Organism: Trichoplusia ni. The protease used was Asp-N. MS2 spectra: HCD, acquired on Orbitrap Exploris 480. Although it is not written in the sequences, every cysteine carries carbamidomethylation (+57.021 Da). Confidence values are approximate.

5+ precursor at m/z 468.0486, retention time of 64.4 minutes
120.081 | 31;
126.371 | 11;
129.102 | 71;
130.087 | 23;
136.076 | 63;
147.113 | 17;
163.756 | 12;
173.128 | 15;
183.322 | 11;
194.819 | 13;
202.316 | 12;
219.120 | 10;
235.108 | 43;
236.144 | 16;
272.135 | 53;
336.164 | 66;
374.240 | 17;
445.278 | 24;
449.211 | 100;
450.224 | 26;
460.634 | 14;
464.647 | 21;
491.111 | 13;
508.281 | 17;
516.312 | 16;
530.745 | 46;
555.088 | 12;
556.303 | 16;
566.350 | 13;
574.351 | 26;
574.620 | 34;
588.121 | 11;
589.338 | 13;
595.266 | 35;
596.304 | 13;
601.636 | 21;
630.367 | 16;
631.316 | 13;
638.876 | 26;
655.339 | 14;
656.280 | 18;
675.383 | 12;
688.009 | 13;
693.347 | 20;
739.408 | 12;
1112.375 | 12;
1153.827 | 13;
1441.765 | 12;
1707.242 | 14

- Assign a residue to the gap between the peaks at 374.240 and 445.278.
  The spacing of 71.038 matches alanine (A), whose residue mass is 71.037.

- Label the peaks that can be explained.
  Imm-F (120.081), y1-H2O (129.102), y1-NH3 (130.087), Imm-Y (136.076), y1 (147.113), b2 (272.135), b5++ (336.164), y3 (374.240), y4 (445.278), b7++ (449.211), precursor-NH3^5 (464.647), y5 (516.312), b8++ (530.745), y10++ (574.351), b13+++ (574.620), b9++ (595.266), y11-NH3++ (630.367), b15+++ (631.316), y11++ (638.876)

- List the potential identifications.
  DRRDQPEYETFRKVAANLK (firm)

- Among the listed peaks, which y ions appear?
  y1, y3, y4, y5, y10 and y11.

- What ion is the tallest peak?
  m/z 449.211 is assigned as b7++, that is, the first 7 residues (DRRDQPE), charge 2+.

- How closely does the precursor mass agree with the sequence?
  The calculated m/z equals 468.0479; accordingly, the error equals +1.4 ppm.

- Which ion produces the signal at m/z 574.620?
  Ion: b13+++. m/z: 574.620. Corresponds to the first 13 residues (DRRDQPEYETFRK), charge 3+.